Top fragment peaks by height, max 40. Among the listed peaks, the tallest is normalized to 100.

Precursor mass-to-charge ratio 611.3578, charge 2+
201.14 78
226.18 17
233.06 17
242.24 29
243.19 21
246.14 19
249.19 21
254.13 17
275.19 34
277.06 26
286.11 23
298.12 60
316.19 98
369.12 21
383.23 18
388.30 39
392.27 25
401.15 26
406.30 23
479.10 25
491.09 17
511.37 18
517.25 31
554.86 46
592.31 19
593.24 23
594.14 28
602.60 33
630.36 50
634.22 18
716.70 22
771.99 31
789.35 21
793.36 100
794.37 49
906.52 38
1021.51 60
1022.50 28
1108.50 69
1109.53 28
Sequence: LSDIYLELKK
Conf.: 99%
Modifications: none; Chemical formula: C57H96N12O17; Explained intensity: 66%; Bond coverage: 8 of 9; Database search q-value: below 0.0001; Source protein: SPbeta prophage-derived glycosyltransferase SunS (sunS, O31986); Residues: 3-12; Protein's organism: Bacillus subtilis
Fragment annotation:
201.14 78 b2
226.18 17 ?
233.06 17 ?
242.24 29 ?
243.19 21 ?
246.14 19 ?
249.19 21 ?
254.13 17 ?
275.19 34 y2
277.06 26 ?
286.11 23 ?
298.12 60 b3-H2O
316.19 98 b3
369.12 21 ?
383.23 18 ?
388.30 39 y3
392.27 25 ?
401.15 26 a4
406.30 23 ?
479.10 25 ?
491.09 17 ?
511.37 18 y8++
517.25 31 y4
554.86 46 y9++
592.31 19 b5
593.24 23 ?
594.14 28 ?
602.60 33 parent-H2O++
630.36 50 y5
634.22 18 ?
716.70 22 ?
771.99 31 ?
789.35 21 ?
793.36 100 y6
794.37 49 y6 13C
906.52 38 y7
1021.51 60 y8
1022.50 28 y8 13C
1108.50 69 y9
1109.53 28 y9 13C

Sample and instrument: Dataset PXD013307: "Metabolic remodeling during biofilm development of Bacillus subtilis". The sample derives from Bacillus subtilis subsp. subtilis NCIB 3610 = ATCC 6051 = DSM 10. Conditions of this sample: strain: NCIB 3610; material: pellicle biofilm cells; time: 32 h. Proteins were cut into peptides with trypsin. The data were collected using HCD fragmentation. The fragment scans are low resolution (about ±0.5 m/z).